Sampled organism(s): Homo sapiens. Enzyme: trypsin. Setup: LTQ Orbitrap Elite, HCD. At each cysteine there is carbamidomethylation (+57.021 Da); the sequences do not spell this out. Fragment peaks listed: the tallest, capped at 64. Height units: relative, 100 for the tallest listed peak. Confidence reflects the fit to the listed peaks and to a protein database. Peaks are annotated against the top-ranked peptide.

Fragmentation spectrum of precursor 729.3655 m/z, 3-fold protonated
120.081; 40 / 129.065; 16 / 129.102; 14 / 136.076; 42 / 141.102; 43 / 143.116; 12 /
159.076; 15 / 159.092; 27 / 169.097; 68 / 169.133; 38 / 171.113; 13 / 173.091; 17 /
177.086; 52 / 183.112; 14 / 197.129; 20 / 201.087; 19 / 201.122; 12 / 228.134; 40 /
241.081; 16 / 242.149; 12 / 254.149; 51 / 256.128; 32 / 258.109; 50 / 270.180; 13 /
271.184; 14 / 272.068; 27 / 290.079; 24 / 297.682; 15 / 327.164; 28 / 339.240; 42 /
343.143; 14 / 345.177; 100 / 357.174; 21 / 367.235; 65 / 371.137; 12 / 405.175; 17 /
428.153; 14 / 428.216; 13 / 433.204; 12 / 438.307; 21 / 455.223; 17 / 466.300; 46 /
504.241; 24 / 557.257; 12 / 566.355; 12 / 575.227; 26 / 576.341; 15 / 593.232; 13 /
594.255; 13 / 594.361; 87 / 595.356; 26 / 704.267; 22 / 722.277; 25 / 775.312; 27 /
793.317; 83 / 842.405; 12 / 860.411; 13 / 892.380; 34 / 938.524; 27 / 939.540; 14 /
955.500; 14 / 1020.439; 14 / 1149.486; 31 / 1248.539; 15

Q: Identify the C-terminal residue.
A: Alanine, written A.

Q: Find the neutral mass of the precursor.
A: It is 2185.075 Da, since (m/z − 1.00728) × 3 gives that value.

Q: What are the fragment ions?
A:
177.086 → y(2) +SA
345.177 → y(4) +PA
938.524 → y(10)
290.079 → b(2) +EC
593.232 → b(5) +VGF
722.277 → b(6) +E
793.317 → b(7) +A
892.380 → b(8) +V
1020.439 → b(9) +Q
1149.486 → b(10) +E
1248.539 → b(11) +V
159.076 → y(2)-H2O
327.164 → y(4)-H2O
455.223 → y(5)-H2O
272.068 → b(2)-H2O
371.137 → b(3)-H2O
428.153 → b(4)-H2O
575.227 → b(5)-H2O
704.267 → b(6)-H2O
254.149 → int. PVG
256.128 → int. PAS
270.180 → int. VGL
357.174 → int. VQE
367.235 → int. PVGL
405.175 → int. GFEA
433.204 → int. VGFE
466.300 → int. PVGLV
594.361 → int. PVGLVQ
120.081 → immonium F

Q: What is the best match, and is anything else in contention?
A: ECVGFEAVQEVPVGLVQPASA
ID confidence: 99%

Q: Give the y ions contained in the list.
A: y2, y4 and y10.